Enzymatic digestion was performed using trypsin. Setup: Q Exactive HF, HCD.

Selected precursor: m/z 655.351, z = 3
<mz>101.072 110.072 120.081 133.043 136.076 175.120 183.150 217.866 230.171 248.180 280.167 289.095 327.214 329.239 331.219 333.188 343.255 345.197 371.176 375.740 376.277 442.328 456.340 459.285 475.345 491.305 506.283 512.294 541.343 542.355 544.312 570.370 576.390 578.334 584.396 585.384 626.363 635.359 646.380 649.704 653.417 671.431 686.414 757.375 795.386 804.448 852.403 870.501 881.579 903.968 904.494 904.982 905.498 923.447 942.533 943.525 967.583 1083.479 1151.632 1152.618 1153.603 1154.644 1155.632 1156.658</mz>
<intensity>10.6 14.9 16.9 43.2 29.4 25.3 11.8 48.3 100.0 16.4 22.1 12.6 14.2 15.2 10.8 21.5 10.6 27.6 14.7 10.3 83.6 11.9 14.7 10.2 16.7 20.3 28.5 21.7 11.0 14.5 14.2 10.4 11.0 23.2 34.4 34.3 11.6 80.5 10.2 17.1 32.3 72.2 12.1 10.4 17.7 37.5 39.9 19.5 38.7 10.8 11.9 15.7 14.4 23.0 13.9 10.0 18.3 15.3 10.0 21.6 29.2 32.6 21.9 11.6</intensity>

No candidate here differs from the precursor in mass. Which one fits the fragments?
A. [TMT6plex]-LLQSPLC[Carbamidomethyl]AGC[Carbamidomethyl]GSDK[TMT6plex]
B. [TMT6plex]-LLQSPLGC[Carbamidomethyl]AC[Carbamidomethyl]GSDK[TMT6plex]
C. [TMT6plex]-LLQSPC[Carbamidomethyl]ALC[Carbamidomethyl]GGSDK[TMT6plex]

The peptide is [TMT6plex]-LLQSPLC[Carbamidomethyl]AGC[Carbamidomethyl]GSDK[TMT6plex] (A).

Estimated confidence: confident
Annotated peaks:
ion	m/z
whole tag	230.171
y1	376.277
y4	635.359
b4	671.431
imm. C(cam)	133.043
y6	852.403
b6	881.579
b3	584.396
b4-H2O	653.417
y3	578.334
y7	923.447
b9-NH3	1152.618
y2	491.305
y5	795.386
y8	1083.479
PLC[Carbamidomethyl] internal	371.176
b2	456.340
C[Carbamidomethyl]AG internal	289.095
imm. Q	101.072
b1	343.255